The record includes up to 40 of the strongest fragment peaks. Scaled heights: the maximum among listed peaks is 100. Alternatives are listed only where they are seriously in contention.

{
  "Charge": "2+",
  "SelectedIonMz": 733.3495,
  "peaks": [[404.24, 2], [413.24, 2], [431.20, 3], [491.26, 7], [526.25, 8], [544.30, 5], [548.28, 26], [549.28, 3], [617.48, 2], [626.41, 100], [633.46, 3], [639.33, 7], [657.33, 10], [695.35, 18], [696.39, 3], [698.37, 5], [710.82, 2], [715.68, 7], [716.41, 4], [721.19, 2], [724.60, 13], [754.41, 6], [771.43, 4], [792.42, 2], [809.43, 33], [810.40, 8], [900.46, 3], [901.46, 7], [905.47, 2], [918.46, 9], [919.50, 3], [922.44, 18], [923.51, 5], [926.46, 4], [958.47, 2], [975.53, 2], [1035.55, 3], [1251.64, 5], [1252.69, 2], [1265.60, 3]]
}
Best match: SLDDLLNFGSNDR
Probability: 99%
Modifications: none
Elemental formula: C61H96N18O24
Calculated mass: 1464.6845 Da
Mass error: -0.0 ppm
Share of listed intensity explained: 62%
Backbone bonds with an ion: 8 of 12
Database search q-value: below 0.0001
Observed mass: 1464.684 Da
Stretches of unproven order: S1-L2, N11-R13
Assigned peaks:
- y3 +NDR, 404.24
- y4 +S, 491.26
- y5 +G, 548.28
- y6 +F, 695.35
- y7 +N, 809.43
- y8 +L, 922.44
- y9 +L, 1035.55
- y11 +DD, 1265.60
- y11++, 633.46
- b4, 431.20
- b5 +L, 544.30
- b6 +L, 657.33
- b7 +N, 771.43
- b8 +F, 918.46
- b9 +G, 975.53
- y7-NH3, 792.42
- y8-NH3, 905.47
- b4-H2O, 413.24
- b5-H2O, 526.25
- b6-H2O, 639.33
- b7-NH3, 754.41
- b8-H2O, 900.46
- b8-NH3, 901.46
- b9-NH3, 958.47
- precursor-H2O++, 724.60
- y5 13C, 549.28
- y6 13C, 696.39
- y7 13C, 810.40
- b8 13C, 919.50
- y8 13C, 923.51

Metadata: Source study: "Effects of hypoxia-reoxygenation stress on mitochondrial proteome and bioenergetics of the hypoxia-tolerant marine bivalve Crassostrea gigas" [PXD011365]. Organism: Magallana gigas. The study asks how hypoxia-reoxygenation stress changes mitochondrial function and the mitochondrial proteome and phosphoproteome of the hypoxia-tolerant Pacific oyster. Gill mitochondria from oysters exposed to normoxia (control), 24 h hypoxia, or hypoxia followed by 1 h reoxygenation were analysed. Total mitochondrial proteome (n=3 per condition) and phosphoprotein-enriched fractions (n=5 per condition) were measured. Experimental condition: material: gill mitochondria; extract: phosphoprotein-enriched mitochondrial proteins. Cleaved with trypsin. The fragment scans are low resolution (about ±0.5 m/z).